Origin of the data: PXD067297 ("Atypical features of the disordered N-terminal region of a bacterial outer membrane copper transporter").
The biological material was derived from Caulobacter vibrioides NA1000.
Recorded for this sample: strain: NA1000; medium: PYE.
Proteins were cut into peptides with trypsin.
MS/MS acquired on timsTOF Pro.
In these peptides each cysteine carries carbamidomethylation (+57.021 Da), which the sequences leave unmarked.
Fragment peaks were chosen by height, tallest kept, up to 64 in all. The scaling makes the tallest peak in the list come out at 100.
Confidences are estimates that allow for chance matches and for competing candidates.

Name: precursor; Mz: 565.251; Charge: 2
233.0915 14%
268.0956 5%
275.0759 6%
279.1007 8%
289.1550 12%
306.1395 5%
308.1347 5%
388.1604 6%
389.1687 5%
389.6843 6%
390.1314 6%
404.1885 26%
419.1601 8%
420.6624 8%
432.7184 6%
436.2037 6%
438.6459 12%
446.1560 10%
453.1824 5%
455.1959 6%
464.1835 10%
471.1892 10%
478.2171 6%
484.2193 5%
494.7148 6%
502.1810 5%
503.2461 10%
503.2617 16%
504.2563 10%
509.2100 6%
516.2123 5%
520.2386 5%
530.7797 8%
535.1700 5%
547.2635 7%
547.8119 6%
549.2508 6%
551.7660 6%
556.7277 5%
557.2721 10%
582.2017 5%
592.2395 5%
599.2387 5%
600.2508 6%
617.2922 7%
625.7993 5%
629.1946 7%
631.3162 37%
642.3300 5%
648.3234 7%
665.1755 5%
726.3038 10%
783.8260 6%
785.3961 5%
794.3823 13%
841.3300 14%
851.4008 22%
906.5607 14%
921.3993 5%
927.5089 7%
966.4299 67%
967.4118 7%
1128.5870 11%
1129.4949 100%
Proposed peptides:
#1 YDGYQVDNR (prob. 99%)
PTMs: none; Elemental formula: C48H68N14O18; Matched intensity: 46%; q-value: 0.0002; From protein: 17 kDa surface antigen (CCNA_01386, A0A0H3C987); Taxon: Caulobacter vibrioides; Observed mass: 1128.487 Da
Assignments: 279.10 (b2), 404.19 (y3), 503.26 (y4), 556.73 (precursor-NH3++), 631.32 (y5), 726.30 (b6), 794.38 (y6), 841.33 (b7), 851.40 (y7), 966.43 (y8), 1129.49 (precursor)